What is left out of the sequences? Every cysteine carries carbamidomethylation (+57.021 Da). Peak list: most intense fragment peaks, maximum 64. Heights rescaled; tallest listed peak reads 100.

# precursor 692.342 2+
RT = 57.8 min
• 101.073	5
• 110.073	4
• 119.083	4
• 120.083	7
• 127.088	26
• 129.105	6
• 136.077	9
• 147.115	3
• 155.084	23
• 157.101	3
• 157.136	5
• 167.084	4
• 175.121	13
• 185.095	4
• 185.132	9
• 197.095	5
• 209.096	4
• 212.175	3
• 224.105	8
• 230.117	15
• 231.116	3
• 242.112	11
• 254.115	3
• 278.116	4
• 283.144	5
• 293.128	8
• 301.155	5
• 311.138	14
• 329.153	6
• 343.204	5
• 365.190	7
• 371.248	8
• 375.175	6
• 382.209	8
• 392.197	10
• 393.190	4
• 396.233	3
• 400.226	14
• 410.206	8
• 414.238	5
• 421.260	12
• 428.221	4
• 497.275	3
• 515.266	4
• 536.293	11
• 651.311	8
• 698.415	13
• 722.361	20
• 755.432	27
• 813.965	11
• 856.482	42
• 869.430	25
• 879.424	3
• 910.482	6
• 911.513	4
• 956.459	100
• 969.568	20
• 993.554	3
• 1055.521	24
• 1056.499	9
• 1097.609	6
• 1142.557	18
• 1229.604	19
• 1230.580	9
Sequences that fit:
- GPSSVSFADDFVR (very high)
Formula: C61H90N16O21; Backbone bonds with an ion: 10 of 12; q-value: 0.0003; From protein: Serpin H1 (SERPINH1, P50454); Neutral mass: 1382.669 Da; Stretches of unproven order: G1-P2, F11-V12
Peak labels:
120.083	imm F
127.088	a2
155.084	b2
157.101	internal-PS-CO
167.084	internal-PS-H2O
175.121	y1
185.095	internal-PS
224.105	b3-H2O
242.112	b3
301.155	a4
311.138	b4-H2O
329.153	b4
400.226	a5
410.206	b5-H2O
421.260	y3
428.221	b5
536.293	y4
651.311	y5
722.361	y6
869.430	y7
956.459	y8
1055.521	y9
1142.557	y10
1229.604	y11

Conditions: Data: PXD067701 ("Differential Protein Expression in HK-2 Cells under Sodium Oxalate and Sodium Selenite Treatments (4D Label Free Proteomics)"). organism=Homo sapiens. Sample conditions: strain: HK-2; material: cells; treatment: sodium oxalate. Peptides were generated by digestion with trypsin. Fragmentation was carried out by HCD, with Q Exactive as the instrument.